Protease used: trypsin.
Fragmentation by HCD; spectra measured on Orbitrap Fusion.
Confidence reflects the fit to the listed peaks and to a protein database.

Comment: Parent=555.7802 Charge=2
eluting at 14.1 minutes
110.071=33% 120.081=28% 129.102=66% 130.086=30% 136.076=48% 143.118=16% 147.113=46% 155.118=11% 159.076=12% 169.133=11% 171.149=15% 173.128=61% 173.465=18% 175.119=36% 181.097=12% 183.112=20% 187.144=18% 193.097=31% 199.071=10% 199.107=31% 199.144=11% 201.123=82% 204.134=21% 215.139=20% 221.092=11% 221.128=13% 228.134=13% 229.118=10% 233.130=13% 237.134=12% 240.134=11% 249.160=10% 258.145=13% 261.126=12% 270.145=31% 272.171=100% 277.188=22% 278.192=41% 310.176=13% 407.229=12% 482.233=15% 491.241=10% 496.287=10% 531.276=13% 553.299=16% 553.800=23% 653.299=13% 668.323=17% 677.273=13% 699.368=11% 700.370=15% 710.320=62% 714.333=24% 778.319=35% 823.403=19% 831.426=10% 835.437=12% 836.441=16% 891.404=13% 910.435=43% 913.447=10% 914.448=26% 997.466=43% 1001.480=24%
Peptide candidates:
- ISSLGNNSYR - 99%
Modifications: none; Formula: C46H75N15O17; Calculated mass: 1109.5465 Da; Precursor error: -0.6 ppm; Share of listed intensity explained: 32%; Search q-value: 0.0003; Measured neutral mass: 1109.546 Da; Order not fixed by the main ion series: N6-Y9
Peak assignments: 136.076 imm Y | 173.128 a2 | 175.119 y1 | 183.112 b2-H2O | 201.123 b2 | 240.134 int. SLG-H2O | 258.145 int. SLG | 270.145 b3-H2O | 653.299 y5 | 710.320 y6 | 823.403 y7 | 910.435 y8 | 997.466 y9